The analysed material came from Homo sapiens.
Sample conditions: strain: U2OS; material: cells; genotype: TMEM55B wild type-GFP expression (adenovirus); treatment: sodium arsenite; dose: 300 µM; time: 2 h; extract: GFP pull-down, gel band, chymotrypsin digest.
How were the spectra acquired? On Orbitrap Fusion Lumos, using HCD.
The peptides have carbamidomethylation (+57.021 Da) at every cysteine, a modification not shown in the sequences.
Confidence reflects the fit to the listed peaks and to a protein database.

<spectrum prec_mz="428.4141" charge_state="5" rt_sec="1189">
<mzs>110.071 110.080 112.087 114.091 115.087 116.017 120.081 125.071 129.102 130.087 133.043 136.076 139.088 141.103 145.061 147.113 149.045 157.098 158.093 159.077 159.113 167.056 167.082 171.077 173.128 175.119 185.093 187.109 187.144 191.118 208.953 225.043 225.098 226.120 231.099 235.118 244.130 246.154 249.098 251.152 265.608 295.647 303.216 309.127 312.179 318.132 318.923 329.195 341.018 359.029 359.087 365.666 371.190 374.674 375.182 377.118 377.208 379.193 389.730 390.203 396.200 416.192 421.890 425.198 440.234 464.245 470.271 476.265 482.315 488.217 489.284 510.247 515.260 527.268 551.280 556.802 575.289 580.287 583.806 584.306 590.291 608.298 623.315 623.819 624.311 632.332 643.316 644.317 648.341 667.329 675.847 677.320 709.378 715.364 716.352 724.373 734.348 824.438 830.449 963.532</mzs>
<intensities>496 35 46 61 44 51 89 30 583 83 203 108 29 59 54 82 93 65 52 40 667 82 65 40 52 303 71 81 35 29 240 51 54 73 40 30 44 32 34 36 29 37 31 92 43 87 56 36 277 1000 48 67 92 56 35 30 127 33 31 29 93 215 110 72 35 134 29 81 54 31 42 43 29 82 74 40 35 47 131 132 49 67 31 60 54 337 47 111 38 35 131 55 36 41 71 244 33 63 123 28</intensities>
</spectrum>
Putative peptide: SVCTDKPSPGERPSLSQHR
How sure: 0.99
Mass error: +0.3 ppm
Matched intensity: 35%
Source protein: Adhesion G protein-coupled receptor B2 (ADGRB2, O60241)
Organism: Homo sapiens
Neutral mass: 2137.034 Da
Order taken from the database: S1-V2, C3-K6, G10-R12, P13-L15
Annotated peaks:
a2 159.113
H immonium 110.071
y11++ 632.332
y1 175.119
y13++ 724.373
C(cam) immonium 133.043
y10++ M+1 584.306
y10++ 583.806
y12++ 675.847
y11+++ 421.890
y4 527.268
b2 187.109
y7 824.438
y11-NH3++ 623.819
PSPGER internal 624.311
y1-NH3 158.093
R-NH3 immonium 112.087
y4-NH3 510.247
y2 312.179
y13-H2O++ 715.364
y6-H2O 709.378
y10-NH3++ 575.289
y12-NH3++ 667.329
y3 440.234